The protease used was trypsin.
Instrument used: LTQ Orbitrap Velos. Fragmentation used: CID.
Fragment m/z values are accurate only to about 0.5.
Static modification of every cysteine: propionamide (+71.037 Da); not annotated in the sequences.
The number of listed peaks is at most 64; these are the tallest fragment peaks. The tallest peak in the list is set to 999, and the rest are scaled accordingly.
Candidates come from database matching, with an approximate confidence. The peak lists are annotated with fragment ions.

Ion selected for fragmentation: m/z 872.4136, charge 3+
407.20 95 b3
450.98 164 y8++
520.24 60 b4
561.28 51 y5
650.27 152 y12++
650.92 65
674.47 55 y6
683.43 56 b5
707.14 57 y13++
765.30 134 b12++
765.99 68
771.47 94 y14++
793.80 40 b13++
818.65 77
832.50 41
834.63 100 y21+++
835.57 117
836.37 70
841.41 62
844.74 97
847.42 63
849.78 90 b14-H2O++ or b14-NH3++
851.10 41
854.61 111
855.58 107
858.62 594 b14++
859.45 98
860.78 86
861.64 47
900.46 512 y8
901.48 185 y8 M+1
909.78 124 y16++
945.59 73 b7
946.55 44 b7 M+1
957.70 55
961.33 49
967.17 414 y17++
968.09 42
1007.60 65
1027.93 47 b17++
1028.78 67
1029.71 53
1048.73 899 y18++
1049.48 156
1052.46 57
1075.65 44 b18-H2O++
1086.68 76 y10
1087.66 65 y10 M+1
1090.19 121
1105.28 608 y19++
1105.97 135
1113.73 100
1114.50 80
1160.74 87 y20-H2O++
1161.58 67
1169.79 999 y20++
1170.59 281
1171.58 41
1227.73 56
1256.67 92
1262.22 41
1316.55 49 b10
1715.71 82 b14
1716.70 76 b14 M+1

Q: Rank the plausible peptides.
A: NYELYDFEELGRGEPEIIDTGR
Probability: 99%
Close rivals: nothing close

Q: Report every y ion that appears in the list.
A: y5, y6, y8, y10, y12, y13, y14, y16, y17, y18, y19, y20 and y21.